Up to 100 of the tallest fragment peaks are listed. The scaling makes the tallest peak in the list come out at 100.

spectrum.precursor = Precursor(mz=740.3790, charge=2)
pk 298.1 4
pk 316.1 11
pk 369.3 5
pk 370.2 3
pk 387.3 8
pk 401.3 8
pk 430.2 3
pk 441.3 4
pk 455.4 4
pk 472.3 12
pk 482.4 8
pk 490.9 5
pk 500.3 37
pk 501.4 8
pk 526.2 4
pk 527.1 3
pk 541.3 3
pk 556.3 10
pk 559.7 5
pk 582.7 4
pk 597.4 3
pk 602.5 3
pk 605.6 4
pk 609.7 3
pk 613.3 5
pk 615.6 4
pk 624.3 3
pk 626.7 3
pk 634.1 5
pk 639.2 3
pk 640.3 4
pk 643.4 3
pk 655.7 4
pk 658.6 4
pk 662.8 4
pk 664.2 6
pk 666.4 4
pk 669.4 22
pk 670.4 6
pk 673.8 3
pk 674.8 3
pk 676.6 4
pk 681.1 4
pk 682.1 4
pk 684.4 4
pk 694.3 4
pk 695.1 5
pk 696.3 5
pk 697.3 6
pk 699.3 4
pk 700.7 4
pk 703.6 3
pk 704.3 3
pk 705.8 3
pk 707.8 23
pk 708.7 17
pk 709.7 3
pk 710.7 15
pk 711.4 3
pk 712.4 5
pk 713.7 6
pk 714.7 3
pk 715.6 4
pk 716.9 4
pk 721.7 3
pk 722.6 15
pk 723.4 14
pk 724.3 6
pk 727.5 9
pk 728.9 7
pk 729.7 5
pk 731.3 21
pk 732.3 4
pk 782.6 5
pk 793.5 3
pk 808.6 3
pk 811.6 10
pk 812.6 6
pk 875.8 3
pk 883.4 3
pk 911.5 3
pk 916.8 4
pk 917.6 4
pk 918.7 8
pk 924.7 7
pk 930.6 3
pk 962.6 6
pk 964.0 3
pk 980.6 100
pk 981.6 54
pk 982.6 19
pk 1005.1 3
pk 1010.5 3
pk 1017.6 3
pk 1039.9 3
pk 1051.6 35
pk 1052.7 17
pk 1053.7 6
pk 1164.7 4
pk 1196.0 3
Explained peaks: y3 +M[+15.9949]M[+15.9949]K = 441.3; y4 +D = 556.3; y5 +L = 669.4; y7 +TI = 883.4; y8 +P = 980.6; y9 +A = 1051.6; y10 +I = 1164.7; b3 +LSD = 316.1; b5 +IA = 500.3; b6 +P = 597.4; b8 +TI = 811.6; b9 +L = 924.7; y8-H2O = 962.6; b5-H2O = 482.4; b8-H2O = 793.5; a4 = 401.3; a5 = 472.3; prec-H2O^2 = 731.3; b5 iso1 = 501.4; b8 iso1 = 812.6; y8 iso1 = 981.6; y9 iso1 = 1052.7
Candidate: LSDIAPTILDM[+15.9949]M[+15.9949]K - confident, 99%
Modified residues: oxidation on M11 and oxidation on M12; Formula: C63H110N14O22S2; Intensity explained: 49%; Bond coverage: 7 of 12; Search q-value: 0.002; Taxon: Clostridioides difficile; Measured neutral mass: 1478.743 Da

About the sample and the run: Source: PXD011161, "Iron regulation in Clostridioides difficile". The biological material was derived from Clostridioides difficile 050-P50-2011. Recorded for this sample: material: cells (cytoplasmic proteome); genotype: wild type; treatment: high iron; dose: 15 µM iron; time: exponential growth phase; medium: Clostridium difficile minimal medium (CDMM). Protease used: trypsin. Precursors were fragmented using CID; instrument: LTQ Orbitrap Elite. Fragment m/z values are accurate only to about 0.5.